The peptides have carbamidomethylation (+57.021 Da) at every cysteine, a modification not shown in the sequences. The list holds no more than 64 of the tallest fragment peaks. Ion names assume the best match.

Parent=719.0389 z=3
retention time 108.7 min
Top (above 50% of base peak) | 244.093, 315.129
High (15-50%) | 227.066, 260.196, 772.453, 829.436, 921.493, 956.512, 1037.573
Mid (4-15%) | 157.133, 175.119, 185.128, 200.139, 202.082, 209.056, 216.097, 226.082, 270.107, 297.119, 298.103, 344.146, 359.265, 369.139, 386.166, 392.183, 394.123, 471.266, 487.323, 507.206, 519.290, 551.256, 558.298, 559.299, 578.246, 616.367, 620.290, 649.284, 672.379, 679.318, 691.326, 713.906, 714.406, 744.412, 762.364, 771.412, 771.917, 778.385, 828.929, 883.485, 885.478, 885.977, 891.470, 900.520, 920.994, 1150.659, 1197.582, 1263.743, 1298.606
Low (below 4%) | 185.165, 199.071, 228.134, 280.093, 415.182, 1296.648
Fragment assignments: 260.196: y2 +LK, 359.265: y3 +V, 487.323: y5 +GA, 616.367: y6 +E, 772.453: y8 +GV, 900.520: y9 +Q, 1037.573: y10 +H, 519.290: y10++, 1150.659: y11 +I, 1263.743: y12 +L, 713.906: y13++ +Y, 771.412: y14++ +D, 828.929: y15++ +D, 885.478: y16++ +L, 920.994: y17++ +A, 956.512: y18++ +A, 244.093: b2 +DQ, 315.129: b3 +A, 386.166: b4 +A, 883.485: y9-NH3, 226.082: b2-H2O, 227.066: b2-NH3, 297.119: b3-H2O, 298.103: b3-NH3, 369.139: b4-NH3, 216.097: a2, 157.133: int(AL-CO), 185.128: int(AL), 228.134: int(GAV), 344.146: int(LDD), 392.183: int(DYL), 394.123: int(DDY), 415.182: int(ALDD), 507.206: int(LDDY), 714.406: y13++ iso1, 771.917: y14++ iso1, 829.436: y15++ iso1, 885.977: y16++ iso1, 921.493: y17++ iso1
What it could be:
  DQAALDDYLIHQGVEGAVLK, confident
Mods: none
Calculated mass: 2154.0957 Da
Bond coverage: 15 of 19
From protein: DNA gyrase subunit B (gyrB, Q5LWU8)
Order taken from the database: D1-Q2, G13-V14, G16-A17, L19-K20

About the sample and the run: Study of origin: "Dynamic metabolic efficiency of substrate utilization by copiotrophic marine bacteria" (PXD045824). Organisms in this study: Alteromonas macleodii and Ruegeria pomeroyi DSS-3. Recorded for this sample: strain: DSS-3; material: cells; medium: acetate. The proteins were cleaved with trypsin. Data acquired on Orbitrap Fusion.